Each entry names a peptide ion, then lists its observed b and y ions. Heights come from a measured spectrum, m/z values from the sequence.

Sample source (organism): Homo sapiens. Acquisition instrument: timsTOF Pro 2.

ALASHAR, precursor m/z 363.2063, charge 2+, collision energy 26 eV
• m/z 246.156; RelativeIntensity 0.463; ion y2
• m/z 470.247; RelativeIntensity 0.759; ion y4
• m/z 480.257; RelativeIntensity 0.389; ion b5
• m/z 541.284; RelativeIntensity 0.426; ion y5
• m/z 654.368; RelativeIntensity 1.000; ion y6

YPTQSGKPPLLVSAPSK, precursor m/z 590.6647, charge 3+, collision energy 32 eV
• m/z 234.145; RelativeIntensity 0.277; ion y2
• m/z 261.123; RelativeIntensity 0.331; ion b2
• m/z 331.198; RelativeIntensity 0.615; ion y3
• m/z 362.171; RelativeIntensity 0.346; ion b3
• m/z 402.235; RelativeIntensity 0.085; ion y4
• m/z 478.745; RelativeIntensity 0.423; ion b9++
• m/z 489.267; RelativeIntensity 0.354; ion y5
• m/z 490.230; RelativeIntensity 0.346; ion b4
• m/z 504.808; RelativeIntensity 1.000; ion y10++
• m/z 535.287; RelativeIntensity 0.285; ion b10++
• m/z 568.856; RelativeIntensity 0.385; ion y11++
• m/z 577.262; RelativeIntensity 0.177; ion b5
• m/z 588.335; RelativeIntensity 0.369; ion y6
• m/z 591.830; RelativeIntensity 0.085; ion b11++
• m/z 597.366; RelativeIntensity 0.323; ion y12++
• m/z 634.283; RelativeIntensity 0.085; ion b6
• m/z 640.882; RelativeIntensity 0.377; ion y13++
• m/z 701.419; RelativeIntensity 0.715; ion y7
• m/z 704.912; RelativeIntensity 0.631; ion y14++
• m/z 720.398; RelativeIntensity 0.223; ion b14++
• m/z 755.435; RelativeIntensity 0.984; ion y15++
• m/z 762.378; RelativeIntensity 0.177; ion b7
• m/z 803.962; RelativeIntensity 0.369; ion y16++
• m/z 814.503; RelativeIntensity 0.500; ion y8
• m/z 859.431; RelativeIntensity 0.346; ion b8
• m/z 911.556; RelativeIntensity 0.523; ion y9
• m/z 1008.609; RelativeIntensity 0.354; ion y10

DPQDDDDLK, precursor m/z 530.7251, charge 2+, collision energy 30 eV
• m/z 213.087; RelativeIntensity 0.434; ion b2
• m/z 260.197; RelativeIntensity 0.803; ion y2
• m/z 341.146; RelativeIntensity 0.171; ion b3
• m/z 375.224; RelativeIntensity 0.460; ion y3
• m/z 456.173; RelativeIntensity 0.474; ion b4
• m/z 490.251; RelativeIntensity 0.487; ion y4
• m/z 571.199; RelativeIntensity 0.434; ion b5
• m/z 605.278; RelativeIntensity 0.355; ion y5
• m/z 686.226; RelativeIntensity 0.671; ion b6
• m/z 720.305; RelativeIntensity 1.000; ion y6
• m/z 801.253; RelativeIntensity 0.342; ion b7
• m/z 848.363; RelativeIntensity 0.329; ion y7
• m/z 945.416; RelativeIntensity 0.158; ion y8

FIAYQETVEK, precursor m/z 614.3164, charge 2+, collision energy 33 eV
• m/z 261.160; RelativeIntensity 0.699; ion b2
• m/z 276.155; RelativeIntensity 0.382; ion y2
• m/z 332.197; RelativeIntensity 0.145; ion b3
• m/z 375.224; RelativeIntensity 0.387; ion y3
• m/z 476.271; RelativeIntensity 0.434; ion y4
• m/z 605.314; RelativeIntensity 0.225; ion y5
• m/z 623.319; RelativeIntensity 0.064; ion b5
• m/z 733.373; RelativeIntensity 0.335; ion y6
• m/z 896.436; RelativeIntensity 0.364; ion y7
• m/z 967.473; RelativeIntensity 1.000; ion y8
• m/z 1080.557; RelativeIntensity 0.069; ion y9

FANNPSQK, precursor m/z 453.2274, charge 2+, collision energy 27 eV
• m/z 219.113; RelativeIntensity 0.177; ion b2
• m/z 275.171; RelativeIntensity 0.309; ion y2
• m/z 333.156; RelativeIntensity 0.249; ion b3
• m/z 362.203; RelativeIntensity 0.127; ion y3
• m/z 447.199; RelativeIntensity 0.171; ion b4
• m/z 459.256; RelativeIntensity 1.000; ion y4
• m/z 573.299; RelativeIntensity 0.293; ion y5
• m/z 687.342; RelativeIntensity 0.680; ion y6
• m/z 758.379; RelativeIntensity 0.365; ion y7

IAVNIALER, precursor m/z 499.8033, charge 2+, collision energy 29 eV
• m/z 284.197; RelativeIntensity 0.176; ion b3
• m/z 304.162; RelativeIntensity 0.169; ion y2
• m/z 398.240; RelativeIntensity 0.387; ion b4
• m/z 417.246; RelativeIntensity 0.169; ion y3
• m/z 488.283; RelativeIntensity 0.627; ion y4
• m/z 511.324; RelativeIntensity 0.176; ion b5
• m/z 601.367; RelativeIntensity 1.000; ion y5
• m/z 715.410; RelativeIntensity 0.944; ion y6
• m/z 814.478; RelativeIntensity 0.810; ion y7
• m/z 885.515; RelativeIntensity 0.895; ion y8

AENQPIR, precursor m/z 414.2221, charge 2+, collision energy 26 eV
• m/z 288.203; RelativeIntensity 0.189; ion y2
• m/z 315.130; RelativeIntensity 0.118; ion b3
• m/z 385.256; RelativeIntensity 1.000; ion y3
• m/z 443.188; RelativeIntensity 0.137; ion b4
• m/z 513.314; RelativeIntensity 0.130; ion y4
• m/z 627.357; RelativeIntensity 0.768; ion y5
• m/z 756.400; RelativeIntensity 0.118; ion y6

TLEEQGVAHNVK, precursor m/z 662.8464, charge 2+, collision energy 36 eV
• m/z 344.182; RelativeIntensity 0.804; ion b3
• m/z 473.224; RelativeIntensity 0.471; ion b4
• m/z 568.320; RelativeIntensity 0.451; ion y5
• m/z 601.283; RelativeIntensity 0.431; ion b5
• m/z 667.389; RelativeIntensity 0.608; ion y6
• m/z 724.410; RelativeIntensity 0.431; ion y7
• m/z 757.373; RelativeIntensity 0.706; ion b7
• m/z 852.469; RelativeIntensity 0.216; ion y8
• m/z 981.511; RelativeIntensity 1.000; ion y9
• m/z 1110.554; RelativeIntensity 0.412; ion y10

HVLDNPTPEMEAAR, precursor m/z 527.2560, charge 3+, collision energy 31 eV
• m/z 237.135; RelativeIntensity 0.959; ion b2
• m/z 350.219; RelativeIntensity 0.455; ion b3
• m/z 402.189; RelativeIntensity 0.485; ion y7++
• m/z 452.713; RelativeIntensity 0.515; ion y8++
• m/z 465.246; RelativeIntensity 0.465; ion b4
• m/z 577.276; RelativeIntensity 0.374; ion y5
• m/z 579.289; RelativeIntensity 1.000; ion b5
• m/z 706.319; RelativeIntensity 0.475; ion y6
• m/z 803.372; RelativeIntensity 0.808; ion y7
• m/z 904.419; RelativeIntensity 0.283; ion y8

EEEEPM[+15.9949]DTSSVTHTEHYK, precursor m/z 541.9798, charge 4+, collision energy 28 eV
• m/z 310.176; RelativeIntensity 0.500; ion y2
• m/z 388.135; RelativeIntensity 0.402; ion b3
• m/z 407.696; RelativeIntensity 0.588; ion y6++
• m/z 458.220; RelativeIntensity 0.451; ion y7++
• m/z 517.178; RelativeIntensity 1.000; ion b4
• m/z 551.270; RelativeIntensity 0.716; ion y9++
• m/z 576.278; RelativeIntensity 0.274; ion y4
• m/z 594.786; RelativeIntensity 0.402; ion y10++
• m/z 614.230; RelativeIntensity 0.314; ion b5
• m/z 645.310; RelativeIntensity 0.461; ion y11++
• m/z 677.325; RelativeIntensity 0.529; ion y5
• m/z 702.823; RelativeIntensity 0.833; ion y12++
• m/z 814.384; RelativeIntensity 0.461; ion y6
• m/z 915.432; RelativeIntensity 0.265; ion y7

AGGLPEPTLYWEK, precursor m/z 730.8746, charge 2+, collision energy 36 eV
• m/z 299.171; RelativeIntensity 1.000; ion b4
• m/z 396.224; RelativeIntensity 0.291; ion b5
• m/z 462.235; RelativeIntensity 0.524; ion y3
• m/z 525.267; RelativeIntensity 0.815; ion b6
• m/z 622.320; RelativeIntensity 0.515; ion b7
• m/z 625.298; RelativeIntensity 0.466; ion y4
• m/z 723.367; RelativeIntensity 0.272; ion b8
• m/z 738.382; RelativeIntensity 0.272; ion y5
• m/z 936.483; RelativeIntensity 0.670; ion y7
• m/z 1065.525; RelativeIntensity 0.534; ion y8
• m/z 1162.578; RelativeIntensity 0.340; ion y9

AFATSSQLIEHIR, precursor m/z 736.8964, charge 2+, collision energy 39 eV
• m/z 219.113; RelativeIntensity 0.549; ion b2
• m/z 288.203; RelativeIntensity 0.225; ion y2
• m/z 290.150; RelativeIntensity 0.843; ion b3
• m/z 391.198; RelativeIntensity 0.284; ion b4
• m/z 425.262; RelativeIntensity 0.520; ion y3
• m/z 554.305; RelativeIntensity 1.000; ion y4
• m/z 565.262; RelativeIntensity 0.235; ion b6
• m/z 667.389; RelativeIntensity 1.000; ion y5
• m/z 693.320; RelativeIntensity 0.225; ion b7
• m/z 780.473; RelativeIntensity 0.402; ion y6
• m/z 806.404; RelativeIntensity 0.245; ion b8
• m/z 908.531; RelativeIntensity 0.608; ion y7
• m/z 919.488; RelativeIntensity 0.216; ion b9
• m/z 995.563; RelativeIntensity 0.402; ion y8
• m/z 1082.595; RelativeIntensity 0.235; ion y9
• m/z 1183.643; RelativeIntensity 0.431; ion y10
• m/z 1254.680; RelativeIntensity 0.108; ion y11

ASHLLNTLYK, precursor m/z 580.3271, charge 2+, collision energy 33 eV
• m/z 296.135; RelativeIntensity 1.000; ion b3
• m/z 310.176; RelativeIntensity 0.819; ion y2
• m/z 409.219; RelativeIntensity 0.167; ion b4
• m/z 522.303; RelativeIntensity 0.431; ion b5
• m/z 524.308; RelativeIntensity 0.708; ion y4
• m/z 636.346; RelativeIntensity 0.333; ion b6
• m/z 638.351; RelativeIntensity 0.542; ion y5
• m/z 737.394; RelativeIntensity 0.597; ion b7
• m/z 751.435; RelativeIntensity 0.903; ion y6
• m/z 850.478; RelativeIntensity 0.361; ion b8
• m/z 864.519; RelativeIntensity 0.139; ion y7